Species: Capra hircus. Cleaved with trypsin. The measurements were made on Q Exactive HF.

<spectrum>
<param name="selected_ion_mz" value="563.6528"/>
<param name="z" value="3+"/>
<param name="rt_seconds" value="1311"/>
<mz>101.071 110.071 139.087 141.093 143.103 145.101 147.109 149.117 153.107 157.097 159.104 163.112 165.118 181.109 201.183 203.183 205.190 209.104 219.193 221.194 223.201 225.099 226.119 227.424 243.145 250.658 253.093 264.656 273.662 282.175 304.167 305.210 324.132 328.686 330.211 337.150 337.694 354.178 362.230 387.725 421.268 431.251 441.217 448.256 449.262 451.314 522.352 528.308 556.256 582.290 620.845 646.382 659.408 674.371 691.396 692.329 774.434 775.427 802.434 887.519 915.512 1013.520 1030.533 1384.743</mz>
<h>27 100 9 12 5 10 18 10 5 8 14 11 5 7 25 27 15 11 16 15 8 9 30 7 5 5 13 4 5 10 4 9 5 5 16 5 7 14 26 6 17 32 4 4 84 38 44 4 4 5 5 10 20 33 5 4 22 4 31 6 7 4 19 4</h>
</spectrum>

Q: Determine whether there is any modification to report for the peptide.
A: Yes. Modification list: an iTRAQ 8-plex tag on the N-terminus and an iTRAQ 8-plex tag on K10.

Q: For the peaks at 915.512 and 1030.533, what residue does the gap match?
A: For a gap of 115.021, the match is aspartate (D), with residue mass 115.027.

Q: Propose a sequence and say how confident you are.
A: [iTRAQ8plex]-GSPQQIDHAK[iTRAQ8plex] 99%

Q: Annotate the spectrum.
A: 451.314 -> y1, 522.352 -> y2, 659.408 -> y3, 330.211 -> y3²⁺, 774.434 -> y4, 387.725 -> y4²⁺, 887.519 -> y5, 620.845 -> y8²⁺, 362.230 -> b1, 449.262 -> b2, 674.371 -> b4, 802.434 -> b5, 915.512 -> b6, 1030.533 -> b7, 431.251 -> b2-H2O, 528.308 -> b3-H2O, 1013.520 -> b7-NH3, 421.268 -> a2, 101.071 -> imm. Q, 110.071 -> imm. H, 305.210 -> whole tag

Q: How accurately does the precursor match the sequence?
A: m/z calculated: 563.6562. Resulting error: -6.0 ppm.

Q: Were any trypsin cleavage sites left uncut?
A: None.

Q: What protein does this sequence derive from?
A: Far upstream element-binding protein 2 (KHSRP, A0A452GAP9), residues 482 to 491 (other genes whose proteins hold it: 1).